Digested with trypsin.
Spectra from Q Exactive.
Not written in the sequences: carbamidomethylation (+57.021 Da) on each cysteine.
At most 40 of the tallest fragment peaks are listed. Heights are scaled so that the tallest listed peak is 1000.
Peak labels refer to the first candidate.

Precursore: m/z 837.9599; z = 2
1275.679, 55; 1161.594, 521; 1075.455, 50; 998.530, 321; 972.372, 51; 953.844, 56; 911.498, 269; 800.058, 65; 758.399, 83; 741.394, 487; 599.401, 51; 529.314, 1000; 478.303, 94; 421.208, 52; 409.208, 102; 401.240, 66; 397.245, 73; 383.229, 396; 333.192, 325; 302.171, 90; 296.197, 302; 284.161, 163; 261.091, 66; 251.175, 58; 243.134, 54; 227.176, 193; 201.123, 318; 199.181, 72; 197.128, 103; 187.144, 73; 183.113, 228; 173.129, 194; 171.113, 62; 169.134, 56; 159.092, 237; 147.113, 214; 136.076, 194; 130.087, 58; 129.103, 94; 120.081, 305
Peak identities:
147.113 → y1
333.192 → y2
529.314 → y4
741.394 → y6
911.498 → y8
998.530 → y9
1161.594 → y10
201.123 → b2
401.240 → b4
129.103 → y1-H2O
130.087 → y1-NH3
183.113 → b2-H2O
296.197 → b3-H2O
383.229 → b4-H2O
173.129 → a2
169.134 → int PV-CO
171.113 → int GL
197.128 → int PV
284.161 → int TLS-H2O
302.171 → int TLS
409.208 → int PDPV
421.208 → int IYSG
136.076 → immonium Y
159.092 → immonium W
Rank 1: VTLSIYSGLPDPVWK, almost certain
PTMs: none | Molecular formula: C80H123N17O22 | Theoretical neutral mass: 1673.9029 Da | Precursor error: +1.4 ppm | Matched intensity: 81% | Precursor neutral mass: 1673.905 Da | Stretches of unproven order: V1-T2, L3-S4, G8-L9, P10-D11, P12-V13